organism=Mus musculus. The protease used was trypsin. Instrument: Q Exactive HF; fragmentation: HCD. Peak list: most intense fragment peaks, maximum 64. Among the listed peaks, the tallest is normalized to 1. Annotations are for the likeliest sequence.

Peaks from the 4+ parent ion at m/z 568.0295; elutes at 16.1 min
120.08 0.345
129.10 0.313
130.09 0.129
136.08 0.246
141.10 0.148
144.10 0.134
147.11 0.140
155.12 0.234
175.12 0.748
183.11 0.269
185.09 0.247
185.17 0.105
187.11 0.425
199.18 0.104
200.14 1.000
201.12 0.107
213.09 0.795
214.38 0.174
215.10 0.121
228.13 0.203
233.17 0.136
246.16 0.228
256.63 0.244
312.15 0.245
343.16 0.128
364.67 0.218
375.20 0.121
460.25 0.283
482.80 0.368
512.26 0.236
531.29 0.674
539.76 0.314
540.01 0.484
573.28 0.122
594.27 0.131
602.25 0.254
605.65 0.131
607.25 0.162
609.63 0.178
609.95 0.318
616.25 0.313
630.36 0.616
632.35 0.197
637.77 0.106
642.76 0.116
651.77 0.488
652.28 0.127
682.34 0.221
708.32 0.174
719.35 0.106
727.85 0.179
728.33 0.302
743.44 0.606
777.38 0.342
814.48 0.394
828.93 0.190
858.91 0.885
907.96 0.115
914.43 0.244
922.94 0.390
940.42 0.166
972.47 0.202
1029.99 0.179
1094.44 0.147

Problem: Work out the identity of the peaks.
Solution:
m/z 175.12: y1 +R
m/z 246.16: y2 +A
m/z 375.20: y3 +E
m/z 512.26: y4 +H
m/z 256.63: y4++
m/z 728.33: y6 +SE
m/z 364.67: y6++
m/z 940.42: y8 +PD
m/z 727.85: y12++
m/z 777.38: y13++ +V
m/z 858.91: y14++ +Y
m/z 922.94: y15++ +Q
m/z 972.47: y16++ +V
m/z 1029.99: y17++ +D
m/z 719.35: y18+++ +P
m/z 539.76: y18++++
m/z 312.15: y5-H2O++
m/z 914.43: y15-NH3++
m/z 343.16: int DVQ
m/z 120.08: immonium F
m/z 136.08: immonium Y
m/z 540.01: y18++++ 13C

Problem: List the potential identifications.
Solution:
- IPDVQYVNRPFPDSEHEAR	confident